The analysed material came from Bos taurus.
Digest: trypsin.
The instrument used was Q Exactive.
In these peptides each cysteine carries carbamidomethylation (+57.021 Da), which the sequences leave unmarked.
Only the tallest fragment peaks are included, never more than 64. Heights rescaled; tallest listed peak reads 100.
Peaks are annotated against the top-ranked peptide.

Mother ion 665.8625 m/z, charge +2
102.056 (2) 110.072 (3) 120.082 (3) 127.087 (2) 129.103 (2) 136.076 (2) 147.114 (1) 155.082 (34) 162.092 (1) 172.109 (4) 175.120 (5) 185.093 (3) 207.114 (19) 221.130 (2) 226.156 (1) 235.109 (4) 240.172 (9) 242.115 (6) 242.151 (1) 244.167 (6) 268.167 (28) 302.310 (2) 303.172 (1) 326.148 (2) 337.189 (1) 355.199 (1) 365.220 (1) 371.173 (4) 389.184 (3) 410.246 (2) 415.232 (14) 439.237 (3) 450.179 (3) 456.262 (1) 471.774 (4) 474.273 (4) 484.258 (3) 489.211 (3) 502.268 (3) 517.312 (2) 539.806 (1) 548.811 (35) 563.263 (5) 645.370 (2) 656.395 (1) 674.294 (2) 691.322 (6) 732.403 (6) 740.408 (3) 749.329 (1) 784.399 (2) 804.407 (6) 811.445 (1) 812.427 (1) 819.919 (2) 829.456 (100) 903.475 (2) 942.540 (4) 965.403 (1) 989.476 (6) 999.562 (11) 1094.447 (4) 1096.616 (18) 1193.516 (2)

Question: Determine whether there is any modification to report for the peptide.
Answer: None.

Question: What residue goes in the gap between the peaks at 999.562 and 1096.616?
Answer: A residue mass of 97.053, that of proline (P), matches the observed gap of 97.054.

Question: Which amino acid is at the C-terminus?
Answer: Arginine [R].

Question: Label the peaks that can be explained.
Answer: y1 (175.120), y4 (517.312), y5 (645.370), y6 (732.403), y7 (829.456), y7++ (415.232), y8 (942.540), y8++ (471.774), y9 (999.562), y10 (1096.616), y10++ (548.811), b2 (235.109), b4 (389.184), b5 (502.268), y7-H2O (811.445), y7-NH3 (812.427), y10-H2O++ (539.806), b4-H2O (371.173), b5-H2O (484.258), a2 (207.114), a5 (474.273), int(PG-CO) (127.087), int(PG) (155.082), int(PS) (185.093), int(QL) (242.151), int(PGL) (268.167), int(GLPS) (355.199), int(PGLP) (365.220), imm. F (120.082)

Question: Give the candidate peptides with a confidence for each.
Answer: SFPGLPSQTQLR
Estimated confidence: 99%